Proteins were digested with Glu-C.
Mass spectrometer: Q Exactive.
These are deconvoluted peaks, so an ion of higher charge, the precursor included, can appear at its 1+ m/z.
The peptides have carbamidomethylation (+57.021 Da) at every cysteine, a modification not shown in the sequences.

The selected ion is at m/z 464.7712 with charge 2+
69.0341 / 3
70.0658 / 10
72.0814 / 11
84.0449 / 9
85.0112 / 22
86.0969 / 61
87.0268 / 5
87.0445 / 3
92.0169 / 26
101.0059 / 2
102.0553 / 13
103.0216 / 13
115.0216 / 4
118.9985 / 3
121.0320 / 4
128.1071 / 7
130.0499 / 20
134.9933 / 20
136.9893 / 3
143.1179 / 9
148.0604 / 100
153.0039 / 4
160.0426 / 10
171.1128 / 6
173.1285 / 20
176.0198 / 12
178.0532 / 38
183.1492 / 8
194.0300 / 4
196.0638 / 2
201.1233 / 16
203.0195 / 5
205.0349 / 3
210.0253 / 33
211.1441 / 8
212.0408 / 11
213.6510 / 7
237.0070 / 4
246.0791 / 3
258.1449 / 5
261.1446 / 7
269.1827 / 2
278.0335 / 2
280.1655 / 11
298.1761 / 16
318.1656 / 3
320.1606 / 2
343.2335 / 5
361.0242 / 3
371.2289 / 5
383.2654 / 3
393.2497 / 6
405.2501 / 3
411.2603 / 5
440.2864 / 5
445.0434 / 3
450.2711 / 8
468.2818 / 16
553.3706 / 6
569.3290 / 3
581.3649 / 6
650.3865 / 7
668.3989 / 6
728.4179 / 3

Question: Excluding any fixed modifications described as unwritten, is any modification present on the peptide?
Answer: No modification to report.

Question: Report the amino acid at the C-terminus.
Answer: Glutamate, written E.

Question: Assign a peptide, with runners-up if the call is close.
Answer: VTPLSLGIE
Match confidence: secure, 99%

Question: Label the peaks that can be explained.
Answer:
y1 148.0604
immonium L/I 86.0969
y1-H2O 130.0499
a2 173.1285
b2 201.1233
int(PLSLG) 468.2818
b3 298.1761
immonium E 102.0553
b3-H2O 280.1655
immonium V 72.0814
immonium P 70.0658
int(LG-CO) 143.1179
immonium E-H2O 84.0449
int(PL-CO) 183.1492
int(PL) 211.1441
b7-H2O 650.3865
y2 261.1446
int(PLSLGI) 581.3649
int(LG) 171.1128
b7 668.3989
b4-H2O 393.2497
int(LSLG) 371.2289
int(SLG) 258.1449
b4 411.2603
a4 383.2654
y7 728.4179
y3 318.1656

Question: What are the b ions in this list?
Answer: b2, b3, b4 and b7.